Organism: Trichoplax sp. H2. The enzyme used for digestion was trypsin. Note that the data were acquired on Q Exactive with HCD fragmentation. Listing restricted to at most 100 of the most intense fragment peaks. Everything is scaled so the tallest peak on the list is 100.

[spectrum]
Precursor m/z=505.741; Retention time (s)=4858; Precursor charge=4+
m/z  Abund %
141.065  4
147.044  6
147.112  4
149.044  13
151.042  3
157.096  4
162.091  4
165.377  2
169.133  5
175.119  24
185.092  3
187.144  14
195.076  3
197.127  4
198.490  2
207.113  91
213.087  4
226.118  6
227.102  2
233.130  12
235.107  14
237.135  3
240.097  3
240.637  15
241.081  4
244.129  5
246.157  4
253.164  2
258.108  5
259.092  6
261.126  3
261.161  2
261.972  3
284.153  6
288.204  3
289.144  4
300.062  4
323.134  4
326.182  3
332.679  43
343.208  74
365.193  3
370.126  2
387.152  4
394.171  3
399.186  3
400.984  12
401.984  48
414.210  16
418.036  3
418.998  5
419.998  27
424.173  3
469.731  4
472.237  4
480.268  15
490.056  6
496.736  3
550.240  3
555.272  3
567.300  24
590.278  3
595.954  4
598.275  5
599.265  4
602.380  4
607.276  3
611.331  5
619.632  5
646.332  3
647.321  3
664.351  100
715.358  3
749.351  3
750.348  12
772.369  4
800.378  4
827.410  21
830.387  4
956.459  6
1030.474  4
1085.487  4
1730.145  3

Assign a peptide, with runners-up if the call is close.
YADDKTLQEEYPSHPAR
Est. probability: 99%

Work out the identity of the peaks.
157.096 is int PS-CO, 175.119 is y1+, 185.092 is int PS, 207.113 is a2+, 235.107 is b2+, 240.097 is int QE-H2O, 240.637 is y4++, 241.081 is int EE-H2O, 244.129 is int DK, 246.157 is y2+, 258.108 is int QE, 259.092 is int EE, 284.153 is y5++, 326.182 is y3-NH3+, 332.679 is y6++, 343.208 is y3+, 387.152 is int QEE, 414.210 is y7++, 469.731 is y8-H2O++, 472.237 is int TLQE, 480.268 is y4+, 567.300 is y5+, 595.954 is y15+++, 598.275 is y10-H2O++, 607.276 is y10++, 619.632 is y16+++, 647.321 is y6-NH3+, 664.351 is y6+, 827.410 is y7+, 956.459 is y8+